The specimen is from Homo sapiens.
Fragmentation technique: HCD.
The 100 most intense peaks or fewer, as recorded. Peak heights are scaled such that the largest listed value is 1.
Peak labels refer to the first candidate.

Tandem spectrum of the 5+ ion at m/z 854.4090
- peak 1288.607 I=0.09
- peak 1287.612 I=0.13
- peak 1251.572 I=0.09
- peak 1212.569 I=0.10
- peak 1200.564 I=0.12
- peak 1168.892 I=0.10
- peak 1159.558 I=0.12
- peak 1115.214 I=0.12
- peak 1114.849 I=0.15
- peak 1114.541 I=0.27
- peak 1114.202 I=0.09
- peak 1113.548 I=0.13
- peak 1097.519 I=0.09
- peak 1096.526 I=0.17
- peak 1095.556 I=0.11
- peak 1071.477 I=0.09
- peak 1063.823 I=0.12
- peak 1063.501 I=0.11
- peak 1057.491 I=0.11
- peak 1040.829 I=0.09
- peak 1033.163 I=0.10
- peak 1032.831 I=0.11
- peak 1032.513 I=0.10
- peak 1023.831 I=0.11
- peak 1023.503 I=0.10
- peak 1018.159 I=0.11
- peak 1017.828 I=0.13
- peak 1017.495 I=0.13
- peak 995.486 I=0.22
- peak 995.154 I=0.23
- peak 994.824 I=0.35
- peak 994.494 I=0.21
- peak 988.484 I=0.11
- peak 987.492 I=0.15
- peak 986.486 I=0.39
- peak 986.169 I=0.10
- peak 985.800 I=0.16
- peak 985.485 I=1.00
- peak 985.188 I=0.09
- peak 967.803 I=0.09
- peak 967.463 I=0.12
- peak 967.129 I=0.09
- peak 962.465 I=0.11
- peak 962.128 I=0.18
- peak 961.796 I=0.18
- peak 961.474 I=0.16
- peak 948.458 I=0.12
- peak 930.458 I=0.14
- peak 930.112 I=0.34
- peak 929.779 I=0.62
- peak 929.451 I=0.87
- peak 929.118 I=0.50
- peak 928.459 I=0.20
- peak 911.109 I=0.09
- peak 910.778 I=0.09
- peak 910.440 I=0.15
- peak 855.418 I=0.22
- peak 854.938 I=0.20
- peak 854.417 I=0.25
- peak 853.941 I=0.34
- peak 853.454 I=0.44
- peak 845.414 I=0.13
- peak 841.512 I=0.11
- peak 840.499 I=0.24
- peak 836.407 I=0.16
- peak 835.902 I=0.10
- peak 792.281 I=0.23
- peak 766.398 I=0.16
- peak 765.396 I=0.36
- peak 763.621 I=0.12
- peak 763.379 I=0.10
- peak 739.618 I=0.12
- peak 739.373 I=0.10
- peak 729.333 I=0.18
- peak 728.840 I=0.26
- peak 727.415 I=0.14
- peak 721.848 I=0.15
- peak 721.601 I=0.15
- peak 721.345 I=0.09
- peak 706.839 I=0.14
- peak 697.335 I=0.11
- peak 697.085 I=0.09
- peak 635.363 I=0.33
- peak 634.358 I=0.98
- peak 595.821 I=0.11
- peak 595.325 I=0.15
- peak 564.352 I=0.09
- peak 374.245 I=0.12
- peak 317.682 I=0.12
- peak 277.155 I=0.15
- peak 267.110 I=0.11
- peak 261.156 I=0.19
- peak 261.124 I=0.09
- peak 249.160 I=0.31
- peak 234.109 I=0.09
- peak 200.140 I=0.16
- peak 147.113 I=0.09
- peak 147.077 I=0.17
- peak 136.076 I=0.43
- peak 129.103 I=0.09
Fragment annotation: y8 (985.485), y5 (634.358), b24³⁺+i (929.451), b24³⁺+2i (929.779), b24³⁺ (929.118), immonium Y (136.076), y8+i (986.486), y6 (765.396), b26³⁺+i (994.824), b24³⁺+3i (930.112), y5+i (635.363), a2 (249.160), b30³⁺+i (1114.541), precursor⁵⁺ (854.417), b7 (840.499), b26³⁺+2i (995.154), b26³⁺+3i (995.486), b26³⁺ (994.494), y7 (928.459), y2 (261.156), y9-NH3 (1096.526), b25³⁺ (961.474), y6+i (766.398), b2 (277.155), y8+2i (987.492), b10²⁺ (595.325), b6 (727.415), y9 (1113.548), y11 (1287.612), y10 (1200.564), y5²⁺ (317.682), y3 (374.245), b27³⁺+i (1023.831), EH internal (267.110), b27³⁺ (1023.503), PY internal (261.124), b30³⁺ (1114.202), y11+i (1288.607), y1-H2O (129.103), y1 (147.113), y9-NH3+i (1097.519)
Rank 1: LYTVLHIPHDPVALEEHFRDDDDGPVSSQGYMPYLNK
Reliability: good
Other possibilities: none found
Molecular formula: C192H283N49O60S | Error: -5.5 ppm | Explained intensity: 58% | Backbone bonds with an ion: 16 of 36 | Protein: Differentially expressed in FDCP 6 homolog (DEF6, Q9H4E7) | Residues: 38-74 | Protein's organism: Homo sapiens | Measured neutral mass: 4267.009 Da | Order taken from the database: L1-Y2, T3-H6, P8-D10, P11-G24, P33-Y34